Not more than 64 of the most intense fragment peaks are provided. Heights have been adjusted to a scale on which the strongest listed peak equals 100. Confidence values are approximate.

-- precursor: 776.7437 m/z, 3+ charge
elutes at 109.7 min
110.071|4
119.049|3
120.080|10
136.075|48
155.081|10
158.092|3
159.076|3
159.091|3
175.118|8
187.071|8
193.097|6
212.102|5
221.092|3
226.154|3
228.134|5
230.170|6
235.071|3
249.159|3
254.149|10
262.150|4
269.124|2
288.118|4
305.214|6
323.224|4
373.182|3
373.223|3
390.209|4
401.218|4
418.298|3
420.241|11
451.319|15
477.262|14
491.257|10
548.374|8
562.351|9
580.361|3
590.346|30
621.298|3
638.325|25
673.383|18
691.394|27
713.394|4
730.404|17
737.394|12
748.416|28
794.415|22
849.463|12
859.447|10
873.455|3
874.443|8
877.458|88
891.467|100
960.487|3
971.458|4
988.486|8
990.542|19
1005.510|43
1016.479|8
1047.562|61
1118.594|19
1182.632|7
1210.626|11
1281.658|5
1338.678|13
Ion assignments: y1 (175.12), y2 (262.15), y3 (390.21), y4 (491.26), y5 (638.33), y6 (737.39), y7 (794.42), y8 (891.47), y9 (1005.51), y10 (1118.59), y11 (1281.66), y12 (1338.68), b1 (420.24), b2 (477.26), b3 (590.35), b4 (691.39), b5 (748.42), b6 (877.46), b7 (990.54), b8 (1047.56), b9 (1210.63), y1-NH3 (158.09), y3-NH3 (373.18), y5-NH3 (621.30), y8-H2O (873.46), y8-NH3 (874.44), y9-NH3 (988.49), b4-H2O (673.38), b5-H2O (730.40), b6-H2O (859.45), a3 (562.35), a6 (849.46), a9 (1182.63), internal-PG (155.08), internal-TG (159.08), internal-GE (187.07), internal-GY-CO (193.10), internal-NP (212.10), internal-GY (221.09), internal-LN (228.13), internal-PGV (254.15), internal-NPG (269.12), internal-TGE (288.12), internal-PGVF (401.22), Imm-F (120.08), Imm-Y (136.08), whole tag (305.21)
What it could be:
1) [TMTpro]-DGLTGELGYLNPGVFTQSR | near certain, 99%
Formula: C97[13C]7H163N25[15N]2O33 | Calculated monoisotopic mass: 2327.2082 Da | Precursor mass error: +0.5 ppm | Share of listed intensity explained: 91% | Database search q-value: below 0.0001 | Protein: Vitamin K-dependent gamma-carboxylase (Ggcx, Q9QYC7) | Organism: Mus musculus | Residues whose order the peaks leave open: none

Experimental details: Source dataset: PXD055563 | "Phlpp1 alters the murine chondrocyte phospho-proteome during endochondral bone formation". The origin of the sample is Mus musculus. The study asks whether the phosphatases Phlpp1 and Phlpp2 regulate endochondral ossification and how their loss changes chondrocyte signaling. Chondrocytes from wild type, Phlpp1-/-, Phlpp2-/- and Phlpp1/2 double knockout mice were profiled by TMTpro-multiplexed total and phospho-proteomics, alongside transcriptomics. Protease for the digest: trypsin. Instrument: Orbitrap Fusion Lumos.